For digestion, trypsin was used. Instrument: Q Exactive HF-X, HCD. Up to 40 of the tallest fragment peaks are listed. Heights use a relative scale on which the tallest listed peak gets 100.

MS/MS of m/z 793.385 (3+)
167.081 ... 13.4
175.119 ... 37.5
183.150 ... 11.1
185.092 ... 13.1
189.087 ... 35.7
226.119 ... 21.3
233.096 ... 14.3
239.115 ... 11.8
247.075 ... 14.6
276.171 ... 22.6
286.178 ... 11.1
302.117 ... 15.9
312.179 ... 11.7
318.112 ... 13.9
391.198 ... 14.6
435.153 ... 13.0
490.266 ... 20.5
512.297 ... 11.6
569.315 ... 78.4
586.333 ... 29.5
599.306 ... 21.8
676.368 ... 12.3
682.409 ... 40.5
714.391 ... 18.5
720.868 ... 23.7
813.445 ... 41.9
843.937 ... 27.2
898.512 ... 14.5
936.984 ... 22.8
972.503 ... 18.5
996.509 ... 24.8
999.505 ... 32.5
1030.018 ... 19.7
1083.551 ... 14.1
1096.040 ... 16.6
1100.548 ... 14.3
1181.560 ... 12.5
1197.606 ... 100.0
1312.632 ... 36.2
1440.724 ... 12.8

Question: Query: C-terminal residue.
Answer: R, that is, arginine.

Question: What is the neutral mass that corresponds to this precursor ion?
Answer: 2377.133 Da, the result of (m/z minus 1.00728) times 3.

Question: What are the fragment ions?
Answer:
175.119	y1 +R
312.179	y2 +H
512.297	y4 +TV
569.315	y5 +G
682.409	y6 +L
813.445	y7 +M
999.505	y9 +GE
1100.548	y10 +T
1197.606	y11 +P
599.306	y11++
1312.632	y12 +D
1440.724	y13 +K
720.868	y13++
843.937	y15++ +VF
936.984	y17++ +SV
972.503	y18++ +A
1030.018	y19++ +D
189.087	b2 +ST
435.153	b4 +MD
1181.560	b11
302.117	b3-H2O
233.096	internal TM
247.075	internal MD
276.171	internal FK
286.178	internal SVV
318.112	internal MDA
391.198	internal FKD
490.266	internal VFKD

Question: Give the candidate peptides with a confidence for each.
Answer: STMDASVVFKDPTGEMLGTVHR
Assignment confidence: almost certain, 99%